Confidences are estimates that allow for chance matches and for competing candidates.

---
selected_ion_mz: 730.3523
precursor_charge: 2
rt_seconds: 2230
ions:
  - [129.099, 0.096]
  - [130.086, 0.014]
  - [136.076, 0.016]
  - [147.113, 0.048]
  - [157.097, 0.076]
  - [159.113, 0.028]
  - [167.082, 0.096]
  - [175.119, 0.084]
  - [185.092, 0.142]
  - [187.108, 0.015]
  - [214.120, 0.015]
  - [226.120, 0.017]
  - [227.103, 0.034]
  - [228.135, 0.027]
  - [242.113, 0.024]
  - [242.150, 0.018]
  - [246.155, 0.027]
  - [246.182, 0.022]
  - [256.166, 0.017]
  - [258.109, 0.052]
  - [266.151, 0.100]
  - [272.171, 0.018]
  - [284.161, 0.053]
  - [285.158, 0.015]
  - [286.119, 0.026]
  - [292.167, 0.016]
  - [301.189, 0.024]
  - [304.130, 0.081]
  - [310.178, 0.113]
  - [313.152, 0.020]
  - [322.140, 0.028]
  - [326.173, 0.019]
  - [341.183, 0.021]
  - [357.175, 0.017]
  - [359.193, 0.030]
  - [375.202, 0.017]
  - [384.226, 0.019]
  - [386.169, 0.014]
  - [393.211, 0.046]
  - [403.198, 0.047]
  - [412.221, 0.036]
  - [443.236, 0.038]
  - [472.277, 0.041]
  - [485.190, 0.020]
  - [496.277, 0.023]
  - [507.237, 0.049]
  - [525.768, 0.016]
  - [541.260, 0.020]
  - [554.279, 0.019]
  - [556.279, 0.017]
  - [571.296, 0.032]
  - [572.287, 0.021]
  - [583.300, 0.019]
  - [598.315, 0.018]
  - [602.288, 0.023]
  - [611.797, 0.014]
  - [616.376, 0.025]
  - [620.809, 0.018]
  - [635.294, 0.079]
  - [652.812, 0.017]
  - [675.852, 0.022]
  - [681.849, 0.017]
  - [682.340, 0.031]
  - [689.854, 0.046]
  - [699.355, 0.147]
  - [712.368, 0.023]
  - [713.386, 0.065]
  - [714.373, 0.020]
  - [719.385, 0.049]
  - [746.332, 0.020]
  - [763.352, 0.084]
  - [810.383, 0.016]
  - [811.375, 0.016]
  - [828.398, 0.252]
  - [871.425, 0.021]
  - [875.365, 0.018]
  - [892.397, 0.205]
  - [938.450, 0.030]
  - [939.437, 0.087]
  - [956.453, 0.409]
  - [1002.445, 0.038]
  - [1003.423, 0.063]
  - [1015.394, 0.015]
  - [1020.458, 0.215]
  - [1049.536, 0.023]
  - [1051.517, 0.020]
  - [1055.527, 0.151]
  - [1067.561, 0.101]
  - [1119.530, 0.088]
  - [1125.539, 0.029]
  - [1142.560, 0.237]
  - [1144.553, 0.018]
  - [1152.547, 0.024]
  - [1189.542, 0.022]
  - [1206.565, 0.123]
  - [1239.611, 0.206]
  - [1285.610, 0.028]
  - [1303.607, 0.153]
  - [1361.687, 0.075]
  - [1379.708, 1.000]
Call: GVPSVQEQQNM(ox)AR
Confidence: 0.99
Formula: C58H98N20O22S | Calculated monoisotopic mass: 1458.6885 Da | Precursor mass error: +1.0 ppm | Intensity explained: 49% | Bonds covered: 10 of 12 | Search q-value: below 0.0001 | Observed mass: 1458.690 Da
Fragment assignments:
b2 157.10
y1 175.12
y2 246.16
VPS-H2O internal 266.15
VPS internal 284.16
b4 341.18
VQE internal 357.18
QEQ internal 386.17
PSVQ internal 412.22
y4-CH4SO 443.24
y4 507.24
PSVQE internal 541.26
y5-CH4SO 571.30
y5 635.29
y6-CH4SO 699.36
y6-NH3 746.33
y6 763.35
y7-CH4SO 828.40
y7-NH3 875.37
y7 892.40
y8-CH4SO 956.45
y8-H2O 1002.45
y8-NH3 1003.42
y8 1020.46
y9-CH4SO 1055.53
y9 1119.53
y10-CH4SO 1142.56
y10-NH3 1189.54
y10 1206.57
y11-CH4SO 1239.61
y11-H2O 1285.61
y11 1303.61

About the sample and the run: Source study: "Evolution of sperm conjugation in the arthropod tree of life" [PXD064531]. Sample details: organism: Cuerna striata; material: spermatostyles (pooled from several males); extract: SDS-PAGE gel slice, in-gel tryptic digest; fraction: gel slice 2. The sample was digested using trypsin. These spectra were measured on Orbitrap Fusion Lumos.